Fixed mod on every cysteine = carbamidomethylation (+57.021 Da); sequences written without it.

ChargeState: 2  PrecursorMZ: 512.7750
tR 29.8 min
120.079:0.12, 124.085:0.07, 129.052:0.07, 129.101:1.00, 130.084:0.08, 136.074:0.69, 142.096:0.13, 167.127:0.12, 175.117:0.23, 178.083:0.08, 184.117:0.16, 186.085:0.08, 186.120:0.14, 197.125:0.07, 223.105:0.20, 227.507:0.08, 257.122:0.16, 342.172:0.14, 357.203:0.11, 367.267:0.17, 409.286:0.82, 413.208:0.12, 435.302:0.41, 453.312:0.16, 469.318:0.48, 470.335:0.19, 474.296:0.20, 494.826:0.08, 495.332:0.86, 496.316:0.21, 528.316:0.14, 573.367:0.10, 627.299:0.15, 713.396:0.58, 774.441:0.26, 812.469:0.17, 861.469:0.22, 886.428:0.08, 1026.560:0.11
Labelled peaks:
136.074: immonium Y
175.117: y1
223.105: a2
474.296: y4
573.367: y5
774.441: y7
861.469: y8
Ranking:
  YSSNVSLVR: very strong
Modified residues: none
Explained intensity: 21%
Cleavages seen: 5 of 8
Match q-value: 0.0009
Observed mass: 1023.535 Da
Order taken from the database: S3-N4, S6-V8

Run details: Taxonomy: Arabidopsis thaliana. The protease used was trypsin. MS/MS on Orbitrap Exploris 480, fragmentation by HCD.